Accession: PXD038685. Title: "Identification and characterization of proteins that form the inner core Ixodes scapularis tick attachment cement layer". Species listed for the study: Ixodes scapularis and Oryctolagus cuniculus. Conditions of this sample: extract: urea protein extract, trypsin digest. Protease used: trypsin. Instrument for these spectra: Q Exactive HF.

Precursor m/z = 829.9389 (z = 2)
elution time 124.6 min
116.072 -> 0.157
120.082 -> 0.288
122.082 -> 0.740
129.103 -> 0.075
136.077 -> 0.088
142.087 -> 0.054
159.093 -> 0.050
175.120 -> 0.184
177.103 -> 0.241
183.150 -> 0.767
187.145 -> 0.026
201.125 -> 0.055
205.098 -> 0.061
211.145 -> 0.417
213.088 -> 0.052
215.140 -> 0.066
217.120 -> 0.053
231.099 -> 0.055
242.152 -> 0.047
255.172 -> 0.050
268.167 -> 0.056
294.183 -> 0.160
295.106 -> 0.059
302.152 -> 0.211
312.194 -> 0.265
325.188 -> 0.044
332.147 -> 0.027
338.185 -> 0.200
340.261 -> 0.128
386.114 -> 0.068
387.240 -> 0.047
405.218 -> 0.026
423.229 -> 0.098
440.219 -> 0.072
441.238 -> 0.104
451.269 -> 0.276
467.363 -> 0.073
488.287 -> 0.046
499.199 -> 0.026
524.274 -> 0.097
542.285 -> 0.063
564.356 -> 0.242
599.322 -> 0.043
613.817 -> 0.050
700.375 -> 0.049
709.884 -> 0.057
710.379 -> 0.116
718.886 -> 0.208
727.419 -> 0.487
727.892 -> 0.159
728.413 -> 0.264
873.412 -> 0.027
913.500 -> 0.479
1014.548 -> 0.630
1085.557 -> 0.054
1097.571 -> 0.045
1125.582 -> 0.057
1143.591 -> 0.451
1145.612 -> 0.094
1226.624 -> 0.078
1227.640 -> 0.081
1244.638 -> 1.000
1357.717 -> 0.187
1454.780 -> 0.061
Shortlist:
1. GFPLTETWYILYR	0.99
Monoisotopic mass: 1657.8504 Da; Precursor error: +7.7 ppm; Share of listed intensity explained: 73%; Bonds covered: 11 of 12; Source protein: Salivary lipocalin (IscW_ISCW003336, B7PAK0); Protein's organism: Ixodes scapularis; Observed mass: 1657.863 Da; Order not shown by the fragments: G1-F2
Peak labels:
| m/z | ion |
|---|---|
| 175.120 | y1 |
| 338.185 | y2 |
| 451.269 | y3 |
| 564.356 | y4 |
| 727.419 | y5 |
| 913.500 | y6 |
| 1014.548 | y7 |
| 1143.591 | y8 |
| 1244.638 | y9 |
| 1357.717 | y10 |
| 1454.780 | y11 |
| 727.892 | y11²⁺ |
| 205.098 | b2 |
| 302.152 | b3 |
| 1125.582 | y8-H2O |
| 1226.624 | y9-H2O |
| 613.817 | y9-H2O²⁺ |
| 718.886 | y11-H2O²⁺ |
| 177.103 | a2 |
| 183.150 | PL-CO internal |
| 187.145 | LT-CO internal |
| 211.145 | PL internal |
| 213.088 | TE-H2O internal |
| 215.140 | LT internal |
| 231.099 | TE internal |
| 294.183 | PLT-H2O internal |
| 312.194 | PLT internal |
| 332.147 | TET internal |
| 441.238 | PLTE internal |
| 542.285 | PLTET internal |
| 120.082 | Imm-F |
| 136.077 | Imm-Y |
| 159.093 | Imm-W |